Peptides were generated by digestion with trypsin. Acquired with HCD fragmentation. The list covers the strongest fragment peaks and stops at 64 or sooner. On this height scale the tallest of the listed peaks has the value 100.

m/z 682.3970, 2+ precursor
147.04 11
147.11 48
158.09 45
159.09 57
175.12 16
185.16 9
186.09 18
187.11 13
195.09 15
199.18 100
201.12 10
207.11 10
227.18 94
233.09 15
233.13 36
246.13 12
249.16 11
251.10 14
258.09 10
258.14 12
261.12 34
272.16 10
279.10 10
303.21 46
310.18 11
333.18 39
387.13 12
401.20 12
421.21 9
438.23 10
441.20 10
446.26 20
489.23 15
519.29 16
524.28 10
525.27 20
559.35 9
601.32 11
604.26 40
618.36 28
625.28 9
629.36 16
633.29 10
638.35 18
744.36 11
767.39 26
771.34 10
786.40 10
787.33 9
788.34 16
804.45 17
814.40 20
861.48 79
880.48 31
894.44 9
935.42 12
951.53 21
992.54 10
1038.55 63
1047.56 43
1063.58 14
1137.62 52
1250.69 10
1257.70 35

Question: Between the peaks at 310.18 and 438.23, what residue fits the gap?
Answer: gap=128.05; residue=glutamine (Q); residue mass=128.06

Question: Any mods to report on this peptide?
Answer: No, there is none to report.

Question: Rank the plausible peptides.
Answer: ILVSALELSQYK
P(correct): 0.99
Runners-up: none found

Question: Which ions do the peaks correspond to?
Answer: y1 147.11, a2 199.18, b2 227.18, int VSA 258.14, int SAL 272.16, y2 310.18, int SALE 401.20, y3-NH3 421.21, y3 438.23, y4 525.27, y5 638.35, y6 767.39, y7 880.48, y8 951.53, y9 1038.55, y10 1137.62, y11 1250.69
Likely interfering peptide: NAPYIDDPLWGSVVTDKR, charge 3, m/z 682.68; its peaks: y1 175.12, b2 186.09, y2 303.21, y4 519.29, y5 618.36, y7 804.45, y8 861.48, y9 1047.56, y11 1257.70